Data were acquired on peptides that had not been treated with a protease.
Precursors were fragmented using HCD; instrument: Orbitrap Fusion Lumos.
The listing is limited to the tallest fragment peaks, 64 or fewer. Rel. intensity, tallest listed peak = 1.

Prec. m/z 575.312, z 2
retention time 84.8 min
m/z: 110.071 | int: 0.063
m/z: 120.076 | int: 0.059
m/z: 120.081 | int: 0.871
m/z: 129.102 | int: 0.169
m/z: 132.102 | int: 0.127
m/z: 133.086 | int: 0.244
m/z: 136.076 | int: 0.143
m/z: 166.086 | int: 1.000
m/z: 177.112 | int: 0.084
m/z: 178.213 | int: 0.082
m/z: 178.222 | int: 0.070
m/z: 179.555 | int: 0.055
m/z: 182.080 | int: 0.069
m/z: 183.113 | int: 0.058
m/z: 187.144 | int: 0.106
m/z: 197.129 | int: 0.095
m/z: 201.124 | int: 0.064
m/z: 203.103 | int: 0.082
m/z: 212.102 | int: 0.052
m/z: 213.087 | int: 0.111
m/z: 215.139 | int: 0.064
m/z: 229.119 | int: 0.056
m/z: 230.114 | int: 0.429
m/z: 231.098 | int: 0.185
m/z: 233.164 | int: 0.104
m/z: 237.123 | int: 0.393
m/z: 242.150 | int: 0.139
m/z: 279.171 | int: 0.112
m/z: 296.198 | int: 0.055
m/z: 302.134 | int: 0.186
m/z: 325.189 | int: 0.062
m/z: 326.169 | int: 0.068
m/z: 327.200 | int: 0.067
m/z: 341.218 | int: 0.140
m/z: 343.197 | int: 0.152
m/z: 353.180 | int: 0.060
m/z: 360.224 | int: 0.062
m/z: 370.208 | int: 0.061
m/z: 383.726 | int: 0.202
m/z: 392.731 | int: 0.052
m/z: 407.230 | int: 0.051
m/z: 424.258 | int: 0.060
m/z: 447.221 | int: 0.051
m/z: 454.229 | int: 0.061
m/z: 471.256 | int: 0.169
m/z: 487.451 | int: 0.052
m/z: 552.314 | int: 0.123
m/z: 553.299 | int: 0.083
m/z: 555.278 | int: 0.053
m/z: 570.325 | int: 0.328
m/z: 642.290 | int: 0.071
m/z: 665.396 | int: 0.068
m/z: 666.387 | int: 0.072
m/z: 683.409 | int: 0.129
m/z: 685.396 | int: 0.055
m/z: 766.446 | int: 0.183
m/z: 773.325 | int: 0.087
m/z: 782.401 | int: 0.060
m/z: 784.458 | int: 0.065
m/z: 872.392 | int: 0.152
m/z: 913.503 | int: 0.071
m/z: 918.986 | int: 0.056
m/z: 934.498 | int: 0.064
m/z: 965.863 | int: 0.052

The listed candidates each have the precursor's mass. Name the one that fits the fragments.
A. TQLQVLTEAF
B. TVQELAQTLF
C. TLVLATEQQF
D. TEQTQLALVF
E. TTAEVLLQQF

Candidate A, TQLQVLTEAF.

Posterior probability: 0.98
Assigned peaks: imm(F) = 120.081; y1 = 166.086; internal LT-CO = 187.144; internal LT-H2O = 197.129; internal TE-CO = 203.103; b2-H2O = 212.102; b2-NH3 = 213.087; internal LT = 215.139; b2 = 230.114; internal TE = 231.098; y2 = 237.123; internal QL = 242.150; internal TEA = 302.134; b3-H2O = 325.189; b3-NH3 = 326.169; internal LQV = 341.218; b3 = 343.197; internal QLQ = 370.208; b4-NH3 = 454.229; b4 = 471.256; b5-H2O = 552.314; b5-NH3 = 553.299; b5 = 570.325; b6-H2O = 665.396; b6-NH3 = 666.387; b6 = 683.409; b7-H2O = 766.446; b7 = 784.458; b8 = 913.503